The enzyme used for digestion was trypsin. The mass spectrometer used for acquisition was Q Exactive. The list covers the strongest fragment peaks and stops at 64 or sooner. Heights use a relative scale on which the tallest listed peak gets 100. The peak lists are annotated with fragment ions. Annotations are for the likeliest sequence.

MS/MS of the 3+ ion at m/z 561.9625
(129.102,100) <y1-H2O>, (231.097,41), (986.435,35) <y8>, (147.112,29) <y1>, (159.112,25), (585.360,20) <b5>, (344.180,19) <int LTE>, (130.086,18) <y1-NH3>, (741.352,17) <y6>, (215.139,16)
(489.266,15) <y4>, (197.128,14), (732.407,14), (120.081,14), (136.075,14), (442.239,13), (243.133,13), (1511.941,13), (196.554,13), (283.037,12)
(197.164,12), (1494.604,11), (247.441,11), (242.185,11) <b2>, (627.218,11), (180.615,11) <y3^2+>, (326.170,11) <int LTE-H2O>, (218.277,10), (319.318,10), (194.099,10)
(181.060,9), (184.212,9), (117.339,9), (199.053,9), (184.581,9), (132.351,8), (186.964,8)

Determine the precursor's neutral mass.
Computed: 1682.866 Da. Method: (m/z − 1.00728) × 3.

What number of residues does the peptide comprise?
A total of 14 residues.

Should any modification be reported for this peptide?
The answer is no.

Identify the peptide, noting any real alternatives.
KLTEIINMDHENVK (confidence 99%)

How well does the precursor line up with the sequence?
Against the calculated m/z of 561.9627, the error is -0.3 ppm.

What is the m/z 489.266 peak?
m/z 489.266 is y4: the last 4 residues (ENVK), charge 1+.

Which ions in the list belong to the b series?
b2 and b5.

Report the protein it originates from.
Glycerol-3-phosphate dehydrogenase [NAD(+)] (GPD1, A0A671W6R1), residues 50 to 63.